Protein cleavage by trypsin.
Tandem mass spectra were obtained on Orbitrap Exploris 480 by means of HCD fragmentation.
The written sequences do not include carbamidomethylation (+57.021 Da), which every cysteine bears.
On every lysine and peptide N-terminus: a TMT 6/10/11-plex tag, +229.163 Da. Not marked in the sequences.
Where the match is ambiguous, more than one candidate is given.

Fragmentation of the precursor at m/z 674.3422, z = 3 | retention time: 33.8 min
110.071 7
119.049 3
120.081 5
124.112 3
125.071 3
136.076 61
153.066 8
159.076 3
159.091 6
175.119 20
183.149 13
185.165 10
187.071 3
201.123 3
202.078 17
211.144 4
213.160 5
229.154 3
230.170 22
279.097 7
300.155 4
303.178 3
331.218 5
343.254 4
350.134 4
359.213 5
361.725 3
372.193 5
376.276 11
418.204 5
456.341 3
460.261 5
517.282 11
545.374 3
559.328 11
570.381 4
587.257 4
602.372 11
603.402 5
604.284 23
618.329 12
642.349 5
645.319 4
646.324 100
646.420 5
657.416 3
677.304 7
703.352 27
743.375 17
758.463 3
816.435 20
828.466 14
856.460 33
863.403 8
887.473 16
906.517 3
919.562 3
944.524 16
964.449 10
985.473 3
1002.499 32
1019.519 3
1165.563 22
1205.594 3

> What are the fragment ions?
| m/z | ion |
|---|---|
| 175.119 | y1 |
| 418.204 | y3 |
| 604.284 | y4 |
| 703.352 | y5 |
| 816.435 | y6 |
| 887.473 | y7 |
| 1002.499 | y8 |
| 1165.563 | y9 |
| 359.213 | b1 |
| 460.261 | b2 |
| 517.282 | b3 |
| 646.324 | b4 |
| 743.375 | b5 |
| 856.460 | b6 |
| 1019.519 | b7 |
| 1205.594 | b9 |
| 587.257 | y4-NH3 |
| 985.473 | y8-NH3 |
| 331.218 | a1 |
| 618.329 | a4 |
| 828.466 | a6 |
| 159.076 | internal-TG |
| 183.149 | internal-PI-CO |
| 185.165 | internal-IV-CO |
| 187.071 | internal-GE |
| 211.144 | internal-PI |
| 213.160 | internal-IV |
| 279.097 | internal-YN(+0.98) |
| 300.155 | internal-N(+0.98)AI |
| 350.134 | internal-YN(+0.98)A |
| 136.076 | Y immonium |
| 159.091 | W immonium |
| 230.170 | whole tag |

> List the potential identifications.
ETGEPIYN(+0.98)AIVWQDR
Assignment confidence: 99%

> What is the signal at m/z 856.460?
The peak at m/z 856.460 is the ion b6, which here means the first 6 residues (ETGEPI), charge 1+.

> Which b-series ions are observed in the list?
b1, b2, b3, b4, b5, b6, b7 and b9.